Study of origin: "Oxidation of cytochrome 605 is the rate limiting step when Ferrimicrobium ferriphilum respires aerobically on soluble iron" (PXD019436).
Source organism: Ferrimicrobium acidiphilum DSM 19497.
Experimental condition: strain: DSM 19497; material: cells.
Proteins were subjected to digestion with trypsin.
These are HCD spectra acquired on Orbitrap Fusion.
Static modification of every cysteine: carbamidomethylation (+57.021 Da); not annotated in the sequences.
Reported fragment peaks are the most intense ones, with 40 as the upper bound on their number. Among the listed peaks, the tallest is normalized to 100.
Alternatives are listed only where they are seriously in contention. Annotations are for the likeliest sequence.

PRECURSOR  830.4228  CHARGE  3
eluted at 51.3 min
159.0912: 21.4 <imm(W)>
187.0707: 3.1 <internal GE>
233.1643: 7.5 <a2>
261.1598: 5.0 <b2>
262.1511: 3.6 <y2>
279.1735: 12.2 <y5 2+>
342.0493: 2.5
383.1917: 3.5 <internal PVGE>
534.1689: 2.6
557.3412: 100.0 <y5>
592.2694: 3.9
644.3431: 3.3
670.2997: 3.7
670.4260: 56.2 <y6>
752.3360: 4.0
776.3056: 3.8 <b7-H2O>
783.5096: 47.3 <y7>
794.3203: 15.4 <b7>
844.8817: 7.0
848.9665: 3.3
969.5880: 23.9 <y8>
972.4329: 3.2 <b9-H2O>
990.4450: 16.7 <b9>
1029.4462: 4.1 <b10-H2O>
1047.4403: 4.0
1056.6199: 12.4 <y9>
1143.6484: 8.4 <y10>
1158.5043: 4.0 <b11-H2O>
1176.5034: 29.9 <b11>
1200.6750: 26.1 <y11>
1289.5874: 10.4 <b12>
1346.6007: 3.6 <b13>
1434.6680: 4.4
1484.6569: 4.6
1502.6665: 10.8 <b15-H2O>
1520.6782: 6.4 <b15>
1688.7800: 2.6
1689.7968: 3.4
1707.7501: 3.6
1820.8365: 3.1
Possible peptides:
* FLSDESDPVGEIGSSWLIPVVSR, very high, 99%
PTMs: none | Chemical formula: C112H173N27O37 | Calculated monoisotopic mass: 2488.2486 Da | Precursor error: -0.8 ppm | Intensity explained: 89% | Bond coverage: 12 of 22 | Protein match: Aminopeptidase (pepN, A0A0D8FXE1) | Location: 472-494 | Order taken from the database: F1-L2, S3-D7, P8-V9, G10-E11, P19-V21, S22-R23